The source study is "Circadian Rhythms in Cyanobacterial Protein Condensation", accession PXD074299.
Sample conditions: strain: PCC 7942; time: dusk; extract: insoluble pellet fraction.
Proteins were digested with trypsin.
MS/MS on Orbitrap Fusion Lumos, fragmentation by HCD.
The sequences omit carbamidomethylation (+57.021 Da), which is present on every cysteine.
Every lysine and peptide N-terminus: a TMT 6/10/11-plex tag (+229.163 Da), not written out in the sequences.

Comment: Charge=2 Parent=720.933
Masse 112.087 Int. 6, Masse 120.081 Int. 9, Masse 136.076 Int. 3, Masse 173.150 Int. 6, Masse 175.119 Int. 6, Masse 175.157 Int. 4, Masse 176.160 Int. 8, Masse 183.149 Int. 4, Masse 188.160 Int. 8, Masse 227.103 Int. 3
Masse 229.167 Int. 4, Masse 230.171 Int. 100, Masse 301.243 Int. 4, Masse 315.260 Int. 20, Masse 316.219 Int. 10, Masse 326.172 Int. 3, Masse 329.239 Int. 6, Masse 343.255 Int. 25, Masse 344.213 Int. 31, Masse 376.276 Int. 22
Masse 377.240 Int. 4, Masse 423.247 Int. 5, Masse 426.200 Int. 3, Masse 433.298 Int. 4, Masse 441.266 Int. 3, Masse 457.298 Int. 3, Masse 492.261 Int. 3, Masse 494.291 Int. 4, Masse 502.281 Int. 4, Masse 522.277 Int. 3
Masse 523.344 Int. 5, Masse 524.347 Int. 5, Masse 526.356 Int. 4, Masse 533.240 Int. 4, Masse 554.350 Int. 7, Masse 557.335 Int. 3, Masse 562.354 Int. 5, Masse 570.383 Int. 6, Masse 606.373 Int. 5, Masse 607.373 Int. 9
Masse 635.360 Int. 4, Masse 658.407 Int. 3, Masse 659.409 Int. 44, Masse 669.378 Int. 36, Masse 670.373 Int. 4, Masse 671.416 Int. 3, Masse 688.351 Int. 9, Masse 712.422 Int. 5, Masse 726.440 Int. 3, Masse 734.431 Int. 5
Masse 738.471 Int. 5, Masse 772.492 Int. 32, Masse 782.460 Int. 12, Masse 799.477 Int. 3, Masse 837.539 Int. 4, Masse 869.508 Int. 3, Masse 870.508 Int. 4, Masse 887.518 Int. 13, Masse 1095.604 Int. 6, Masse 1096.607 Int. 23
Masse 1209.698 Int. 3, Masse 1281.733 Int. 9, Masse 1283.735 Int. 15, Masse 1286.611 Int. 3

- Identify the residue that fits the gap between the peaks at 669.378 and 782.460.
  The spacing of 113.082 matches leucine or isoleucine (L/I), whose residue mass is 113.084.

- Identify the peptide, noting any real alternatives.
  NPLN(+0.98)LPWK
Confidence: 99%

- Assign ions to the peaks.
  m/z 376.28: y1
m/z 562.35: y2
m/z 659.41: y3
m/z 772.49: y4
m/z 887.52: y5
m/z 344.21: b1
m/z 441.27: b2
m/z 554.35: b3
m/z 669.38: b4
m/z 782.46: b5
m/z 316.22: a1
m/z 526.36: a3
m/z 712.42: precursor-NH3^2
m/z 326.17: internal PLN(+0.98)
m/z 230.17: intact tag
m/z 670.37: b4 iso1